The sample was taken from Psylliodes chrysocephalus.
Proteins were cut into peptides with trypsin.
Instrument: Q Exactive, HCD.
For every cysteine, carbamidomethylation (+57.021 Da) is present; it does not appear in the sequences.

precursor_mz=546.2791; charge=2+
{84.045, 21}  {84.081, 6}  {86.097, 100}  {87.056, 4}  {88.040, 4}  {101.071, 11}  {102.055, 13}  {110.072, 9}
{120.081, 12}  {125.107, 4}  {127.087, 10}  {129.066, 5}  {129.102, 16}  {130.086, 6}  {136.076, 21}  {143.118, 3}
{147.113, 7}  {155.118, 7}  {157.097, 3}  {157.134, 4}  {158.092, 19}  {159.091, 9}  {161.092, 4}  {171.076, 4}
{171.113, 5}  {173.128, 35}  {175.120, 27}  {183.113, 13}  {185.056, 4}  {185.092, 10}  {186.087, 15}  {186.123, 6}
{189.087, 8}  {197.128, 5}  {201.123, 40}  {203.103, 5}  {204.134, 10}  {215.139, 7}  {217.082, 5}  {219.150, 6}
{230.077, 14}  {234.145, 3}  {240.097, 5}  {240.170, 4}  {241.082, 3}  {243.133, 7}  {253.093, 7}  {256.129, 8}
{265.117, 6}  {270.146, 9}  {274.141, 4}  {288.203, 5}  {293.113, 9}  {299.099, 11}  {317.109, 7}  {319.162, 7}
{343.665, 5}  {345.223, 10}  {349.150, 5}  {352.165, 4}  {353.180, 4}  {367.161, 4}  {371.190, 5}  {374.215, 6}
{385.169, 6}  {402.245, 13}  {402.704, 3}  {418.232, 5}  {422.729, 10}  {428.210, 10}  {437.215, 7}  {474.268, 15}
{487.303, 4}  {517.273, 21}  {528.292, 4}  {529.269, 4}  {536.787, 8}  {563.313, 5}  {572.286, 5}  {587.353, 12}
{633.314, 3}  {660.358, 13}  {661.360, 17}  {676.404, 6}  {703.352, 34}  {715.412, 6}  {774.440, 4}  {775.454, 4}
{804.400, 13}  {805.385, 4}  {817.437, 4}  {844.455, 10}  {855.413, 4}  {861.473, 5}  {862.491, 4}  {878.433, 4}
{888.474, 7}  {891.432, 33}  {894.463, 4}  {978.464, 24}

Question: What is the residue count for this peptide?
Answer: 9 amino acid residues.

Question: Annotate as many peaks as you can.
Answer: y1 = 175.12 | y2 = 288.20 | y3 = 402.25 | y4 = 517.27 | y5 = 703.35 | y6 = 804.40 | y6++ = 402.70 | y7 = 891.43 | y8 = 978.46 | b2 = 201.12 | y1-NH3 = 158.09 | y5-NH3++ = 343.67 | y7-H2O++ = 437.22 | b2-H2O = 183.11 | b3-H2O = 270.15 | b4-H2O = 371.19 | a2 = 173.13 | internal-ST-CO = 161.09 | internal-ST-H2O = 171.08 | internal-ST = 189.09 | L/I immonium = 86.10 | N immonium = 87.06 | D immonium = 88.04 | W immonium = 159.09

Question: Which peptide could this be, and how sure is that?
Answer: LSSTWDNLR
Probability correct: 99%
Competing matches: -
Probably co-isolated: DNSIIEVDGK (2+), giving y1 = 147.11 | y2 = 204.13 | b2 = 230.08 | b3 = 317.11 | y3 = 319.16 | y4 = 418.23 | y6 = 660.36